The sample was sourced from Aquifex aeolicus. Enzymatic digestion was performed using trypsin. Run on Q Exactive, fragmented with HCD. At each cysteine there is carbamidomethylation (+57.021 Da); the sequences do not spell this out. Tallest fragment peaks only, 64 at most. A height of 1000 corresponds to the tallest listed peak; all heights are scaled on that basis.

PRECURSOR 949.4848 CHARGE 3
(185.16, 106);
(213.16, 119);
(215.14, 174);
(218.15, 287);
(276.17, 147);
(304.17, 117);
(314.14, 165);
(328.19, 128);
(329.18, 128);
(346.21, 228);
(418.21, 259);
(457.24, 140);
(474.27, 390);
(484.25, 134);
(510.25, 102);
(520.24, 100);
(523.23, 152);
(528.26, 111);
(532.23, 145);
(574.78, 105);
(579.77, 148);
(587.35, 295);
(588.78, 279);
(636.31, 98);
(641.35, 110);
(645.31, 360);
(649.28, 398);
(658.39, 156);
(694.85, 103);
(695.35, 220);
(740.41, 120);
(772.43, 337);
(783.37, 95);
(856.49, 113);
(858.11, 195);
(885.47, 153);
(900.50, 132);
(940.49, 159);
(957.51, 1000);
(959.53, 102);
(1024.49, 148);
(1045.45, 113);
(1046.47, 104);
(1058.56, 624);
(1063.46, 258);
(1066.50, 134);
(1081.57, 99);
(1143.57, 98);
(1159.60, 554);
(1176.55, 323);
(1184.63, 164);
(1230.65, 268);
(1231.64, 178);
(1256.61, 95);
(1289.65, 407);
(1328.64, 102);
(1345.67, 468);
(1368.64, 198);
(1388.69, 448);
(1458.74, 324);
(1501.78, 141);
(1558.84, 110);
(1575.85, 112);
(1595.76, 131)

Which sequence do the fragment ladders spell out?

Neutral mass 2845.433 Da (precursor m/z 949.4848, 3+).

y-ion series, C-terminus onward, starting at 19.018 (water plus a proton):
y2 218.15: +199.13 = possibly A + K (order not shown)
y3 346.21: +128.06 = Q
y4 474.27: +128.06 = Q
y5 587.35: +113.08 = L/I
y6 658.39: +71.04 = A
y7 772.43: +114.04 = N
y8 900.50: +128.07 = Q
y9 957.51: +57.01 = G
y10 1058.56: +101.05 = T
y11 1159.60: +101.04 = T
y12 1230.65: +71.05 = A
y13 1345.67: +115.02 = D
y14 1458.74: +113.07 = L/I
From the last y ion to the whole peptide (MH+): 1387.70 = a gap (residues unknown)

b series from the N-terminal end, starting value H+ (1.007):
b(n) 520.24: +519.23 = a gap (residues unknown)
b(n) 649.28: +129.04 = E
b(n) 1063.46: +414.18 = a gap (residues unknown)
b(n) 1176.55: +113.09 = L/I
b(n) 1289.65: +113.10 = L/I
b(n) 1501.78: +212.13 = a gap (residues unknown)

Given the precursor mass, the b ion at 1289.65 and the y ion at 1458.74 break bonds that are 99.06 apart: V

Sequence with mass gaps: <gap 519.23>E<gap 414.18>LLVLDATTGQNALQQ<gap 199.13>. L = Leu or Ile.

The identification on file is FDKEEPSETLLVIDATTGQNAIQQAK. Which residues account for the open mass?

The gap of 519.23 is FDKE, calculated 519.233.
The gap of 414.18 is PSET, calculated 414.175.
The gap of 199.13 is AK, calculated 199.132.
Total: 2845.435 Da calculated, 2845.433 Da from the precursor.

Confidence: 99%
Matched peaks: 185.16: internal LV-CO, 213.16: internal LV, 215.14: internal TL, 218.15: y2, 314.14: internal EPS, 329.18: y3-NH3, 346.21: y3, 457.24: y4-NH3, 474.27: y4, 520.24: b4, 523.23: b9-H2O(2+), 528.26: internal PSETL, 532.23: b9(2+), 579.77: b10-H2O(2+), 587.35: y5, 588.78: b10(2+), 636.31: b11-H2O(2+), 641.35: y6-NH3, 645.31: b11(2+), 649.28: b5, 658.39: y6, 694.85: b12(2+), 772.43: y7, 900.50: y8, 940.49: y9-NH3, 957.51: y9, 1045.45: b9-H2O, 1058.56: y10, 1063.46: b9, 1159.60: y11, 1176.55: b10, 1230.65: y12, 1289.65: b11, 1328.64: y13-NH3, 1345.67: y13, 1388.69: b12, 1458.74: y14, 1501.78: b13